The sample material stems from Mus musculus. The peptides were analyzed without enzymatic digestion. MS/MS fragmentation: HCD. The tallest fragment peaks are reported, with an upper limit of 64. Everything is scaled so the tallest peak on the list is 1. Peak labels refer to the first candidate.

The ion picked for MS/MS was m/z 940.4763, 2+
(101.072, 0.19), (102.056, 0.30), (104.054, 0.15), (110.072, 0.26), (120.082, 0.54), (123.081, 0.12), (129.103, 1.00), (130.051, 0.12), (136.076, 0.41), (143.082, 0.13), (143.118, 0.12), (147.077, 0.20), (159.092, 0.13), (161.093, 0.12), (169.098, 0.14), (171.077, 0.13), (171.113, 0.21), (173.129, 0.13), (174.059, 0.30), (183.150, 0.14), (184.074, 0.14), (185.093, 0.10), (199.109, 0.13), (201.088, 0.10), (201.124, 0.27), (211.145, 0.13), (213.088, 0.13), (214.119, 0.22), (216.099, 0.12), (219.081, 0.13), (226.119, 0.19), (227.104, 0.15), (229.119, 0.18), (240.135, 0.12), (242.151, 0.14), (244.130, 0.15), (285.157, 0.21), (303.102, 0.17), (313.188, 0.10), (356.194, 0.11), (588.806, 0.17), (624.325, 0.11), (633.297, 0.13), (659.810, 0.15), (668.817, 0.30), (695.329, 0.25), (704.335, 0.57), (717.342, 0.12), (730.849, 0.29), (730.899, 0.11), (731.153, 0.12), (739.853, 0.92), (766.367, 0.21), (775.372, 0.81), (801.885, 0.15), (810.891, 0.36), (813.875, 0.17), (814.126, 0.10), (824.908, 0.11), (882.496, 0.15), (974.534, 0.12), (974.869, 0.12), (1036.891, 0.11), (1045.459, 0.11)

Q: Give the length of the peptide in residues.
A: Number of residues: 19.

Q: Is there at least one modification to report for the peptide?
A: Yes, it carries acetylation on the N-terminus.

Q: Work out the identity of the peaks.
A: 161.09 (y2 +AA) | 174.06 (b1 +[+42.0106]-M) | 303.10 (b2 +E) | 633.30 (b11 2+) | 668.82 (b12 2+ +A) | 704.34 (b13 2+ +A) | 739.85 (b14 2+ +A) | 775.37 (b15 2+ +A) | 810.89 (b16 2+ +A) | 143.08 (y2-H2O) | 242.15 (y3-H2O) | 313.19 (y4-H2O) | 659.81 (b12-H2O 2+) | 695.33 (b13-H2O 2+) | 730.85 (b14-H2O 2+) | 766.37 (b15-H2O 2+) | 801.89 (b16-H2O 2+) | 214.12 (internal-AAA) | 226.12 (internal-TAA-H2O) | 244.13 (internal-TAA) | 285.16 (internal-AAAA) | 102.06 (imm E) | 104.05 (imm M) | 110.07 (imm H)

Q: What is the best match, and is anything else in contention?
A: [+42.0106]-MEPLHKDAETAAAAAAVAA (99%)